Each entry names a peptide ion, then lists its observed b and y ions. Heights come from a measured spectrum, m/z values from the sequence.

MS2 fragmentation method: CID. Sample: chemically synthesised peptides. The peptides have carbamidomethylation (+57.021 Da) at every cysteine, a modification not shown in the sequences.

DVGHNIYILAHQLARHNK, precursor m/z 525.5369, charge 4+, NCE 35
209.122=2.5 [y5+++]
215.103=6.3 [b2+]
261.156=2.5 [y2+]
277.662=1.3 [y4++]
313.180=1.3 [y5++]
318.659=2.5 [b6++]
335.190=2.5 [y8+++]
358.869=5.1 [y9+++]
369.722=1.3 [y6++]
396.563=21.5 [y10+++]
398.215=2.5 [y3+]
400.190=15.2 [b7++]
409.183=2.5 [b4+]
411.884=3.8 [b11+++]
433.751=5.1 [y7++]
434.258=12.7 [y11+++]
454.570=2.5 [b12+++]
456.732=13.9 [b8++]
488.613=8.9 [y12+++]
492.265=5.1 [b13+++]
502.281=30.4 [y8++]
513.274=8.9 [b9++]
515.944=7.6 [b14+++]
537.799=49.4 [y9++]
548.793=1.3 [b10++]
564.322=5.1 [y14+++]
567.978=1.3 [b15+++]
594.341=100.0 [y10++]
610.008=12.7 [y15+++]
613.664=5.1 [b16+++]
617.322=17.7 [b11++]
625.353=2.5 [y5+]
629.015=53.2 [y16+++]
636.310=15.2 [b6+]
650.883=67.1 [y11++]
651.678=19.0 [b17+++]
662.038=2.5 [y17+++]
681.352=3.8 [b12++]
732.415=20.3 [y12++]
738.437=2.5 [y6+]
788.957=1.3 [y13++]
799.373=22.8 [b7+]
845.979=10.1 [y14++]
866.495=1.3 [y7+]
912.457=12.7 [b8+]
914.508=2.5 [y15++]
1025.542=1.3 [b9+]

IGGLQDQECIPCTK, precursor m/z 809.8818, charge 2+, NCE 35
341.218=1.0 [b4+]
408.191=3.0 [y3+]
469.277=2.0 [b5+]
505.244=100.0 [y4+]
584.304=4.0 [b6+]
618.328=6.0 [y5+]
639.776=1.0 [y10++]
696.318=1.0 [y11++]
712.362=2.0 [b7+]
724.829=3.0 [y12++]
753.340=2.0 [y13++]
778.359=8.0 [y6+]
841.405=3.0 [b8+]
907.401=8.0 [y7+]
1001.436=6.0 [b9+]
1035.460=8.0 [y8+]
1114.520=58.0 [b10+]
1150.487=14.0 [y9+]
1278.545=6.0 [y10+]
1371.603=1.0 [b12+]
1472.651=2.0 [b13+]

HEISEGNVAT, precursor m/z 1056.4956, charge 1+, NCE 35
380.193=3.0 [b3+]
467.225=2.0 [b4+]
596.267=10.0 [b5+]
653.289=5.0 [b6+]
677.310=4.0 [y7+]
767.332=19.0 [b7+]
790.394=7.0 [y8+]
866.400=100.0 [b8+]
919.437=11.0 [y9+]
937.437=95.0 [b9+]

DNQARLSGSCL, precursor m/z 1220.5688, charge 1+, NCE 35
585.274=2.0 [b5+]
636.302=1.0 [y6+]
863.440=2.0 [y8+]
991.499=2.0 [y9+]
1089.474=4.0 [b10+]
1105.542=100.0 [y10+]

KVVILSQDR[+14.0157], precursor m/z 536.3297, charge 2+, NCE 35
189.135=7.0 [y1+]
228.171=9.0 [b2+]
304.162=2.0 [y2+]
327.239=12.0 [b3+]
422.748=5.0 [y7++]
432.220=10.0 [y3+]
440.323=20.0 [b4+]
519.252=57.0 [y4+]
553.407=22.0 [b5+]
632.336=58.0 [y5+]
640.439=5.0 [b6+]
745.420=59.0 [y6+]
768.498=2.0 [b7+]
844.489=100.0 [y7+]
883.525=13.0 [b8+]
943.557=52.0 [y8+]

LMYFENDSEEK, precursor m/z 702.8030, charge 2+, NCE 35
245.132=15.0 [b2+]
276.155=4.0 [y2+]
405.198=2.0 [y3+]
408.195=13.0 [b3+]
425.675=2.0 [y7++]
492.230=8.0 [y4+]
555.264=7.0 [b4+]
580.741=62.0 [y9++]
607.257=6.0 [y5+]
646.261=12.0 [y10++]
684.306=18.0 [b5+]
721.300=21.0 [y6+]
798.349=2.0 [b6+]
850.342=40.0 [y7+]
913.376=5.0 [b7+]
997.411=58.0 [y8+]
1000.408=1.0 [b8+]
1129.451=6.0 [b9+]
1160.474=100.0 [y9+]
1258.493=4.0 [b10+]
1291.515=2.0 [y10+]

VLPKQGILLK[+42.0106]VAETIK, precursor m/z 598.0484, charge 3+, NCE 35
213.160=10.0 [b2+]
260.197=3.0 [y2+]
283.687=1.0 [b5++]
361.245=14.0 [y3+]
368.739=2.0 [b7++]
415.753=10.0 [y7++]
425.281=9.0 [b8++]
472.295=32.0 [y8++]
481.823=15.0 [b9++]
490.287=34.0 [y4+]
528.837=16.0 [y9++]
561.324=35.0 [y5+]
566.876=75.0 [b10++]
616.410=40.0 [b11++]
651.929=56.0 [b12++]
660.393=47.0 [y6+]
677.919=1.0 [y12++]
716.450=19.0 [b13++]
736.472=10.0 [b7+]
741.966=1.0 [y13++]
766.974=16.0 [b14++]
790.493=100.0 [y14++]
823.516=34.0 [b15++]
830.498=23.0 [y7+]
849.556=18.0 [b8+]
943.582=10.0 [y8+]
962.640=5.0 [b9+]
1056.666=1.0 [y9+]
1132.745=1.0 [b10+]

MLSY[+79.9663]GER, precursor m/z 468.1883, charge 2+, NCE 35
175.119=1.0 [y1+]
245.132=22.0 [b2+]
332.164=3.0 [b3+]
346.126=2.0 [y5++]
361.183=5.0 [y3+]
402.668=7.0 [y6++]
575.194=1.0 [b4+]
604.213=7.0 [y4+]
691.245=100.0 [y5+]
761.258=1.0 [b6+]
804.329=14.0 [y6+]

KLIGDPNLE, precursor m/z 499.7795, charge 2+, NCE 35
148.060=16.3 [y1+]
242.186=10.5 [b2+]
261.145=16.3 [y2+]
355.270=50.0 [b3+]
369.711=2.3 [b7++]
375.187=1.2 [y3+]
412.292=31.4 [b4+]
426.253=75.6 [b8++]
472.240=76.8 [y4+]
527.319=90.7 [b5+]
587.267=4.7 [y5+]
624.372=2.3 [b6+]
644.289=39.5 [y6+]
738.414=47.7 [b7+]
757.373=20.9 [y7+]
851.499=100.0 [b8+]

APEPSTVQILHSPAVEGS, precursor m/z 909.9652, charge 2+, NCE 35
292.114=2.3 [y3+]
298.140=6.9 [b3+]
391.182=3.4 [y4+]
482.225=3.4 [b5+]
559.272=26.4 [y6+]
583.272=4.6 [b6+]
587.317=3.4 [b11++]
630.833=12.6 [b12++]
646.304=36.8 [y7+]
669.357=3.4 [y13++]
679.359=12.6 [b13++]
682.341=8.0 [b7+]
712.873=5.7 [y14++]
714.878=28.7 [b14++]
761.399=49.4 [y15++]
764.412=60.9 [b15++]
783.363=31.0 [y8+]
810.399=12.6 [b8+]
825.920=8.0 [y16++]
828.933=100.0 [b16++]
857.444=33.3 [b17++]
874.447=14.9 [y17++]
896.447=11.5 [y9+]
923.483=9.2 [b9+]
1009.531=13.8 [y10+]
1036.567=18.4 [b10+]
1137.590=18.4 [y11+]
1173.626=34.5 [b11+]
1236.658=11.5 [y12+]
1260.658=48.3 [b12+]
1337.706=5.7 [y13+]
1357.711=1.1 [b13+]
1424.738=2.3 [y14+]
1428.748=9.2 [b14+]
1521.791=25.3 [y15+]
1527.817=11.5 [b15+]
1650.833=3.4 [y16+]